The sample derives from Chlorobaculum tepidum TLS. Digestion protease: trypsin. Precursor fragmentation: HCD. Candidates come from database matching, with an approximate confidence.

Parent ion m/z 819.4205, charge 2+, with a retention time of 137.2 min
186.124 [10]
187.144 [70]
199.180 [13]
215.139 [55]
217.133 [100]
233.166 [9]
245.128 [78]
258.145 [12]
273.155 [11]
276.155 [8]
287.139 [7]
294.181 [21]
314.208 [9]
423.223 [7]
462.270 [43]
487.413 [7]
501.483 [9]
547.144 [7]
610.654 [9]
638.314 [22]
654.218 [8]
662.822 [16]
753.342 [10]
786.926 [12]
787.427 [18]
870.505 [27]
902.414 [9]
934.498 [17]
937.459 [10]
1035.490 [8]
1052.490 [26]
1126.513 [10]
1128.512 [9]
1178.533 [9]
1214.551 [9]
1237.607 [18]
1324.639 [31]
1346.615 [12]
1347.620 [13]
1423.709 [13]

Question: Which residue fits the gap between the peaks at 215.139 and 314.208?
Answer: Delta = 99.069; match: valine (V) (residue mass 99.068).

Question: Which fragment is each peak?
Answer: 276.155 y2 +EK; 423.223 y3 +F; 638.314 y5 +SQ; 753.342 y6 +D; 937.459 y8 +AL; 1052.490 y9 +D; 1237.607 y11 +GK; 1324.639 y12 +S; 662.822 y12²⁺; 1423.709 y13 +V; 215.139 b2 +TL; 314.208 b3 +V; 258.145 y2-H2O; 187.144 a2; 273.155 int. SGK

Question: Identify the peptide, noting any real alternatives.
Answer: TLVSGKDALDSQFEK
P(correct): 99%
Runners-up: -

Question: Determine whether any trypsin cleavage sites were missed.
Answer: Missed after K6; count 1.

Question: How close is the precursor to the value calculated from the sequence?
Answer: Calculated m/z 819.4227 implies an error of -2.7 ppm.

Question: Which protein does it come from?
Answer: Chaperone protein HtpG (htpG, Q8KE61), residues 533 to 547.

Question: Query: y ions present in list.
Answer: y2, y3, y5, y6, y8, y9, y11, y12 and y13.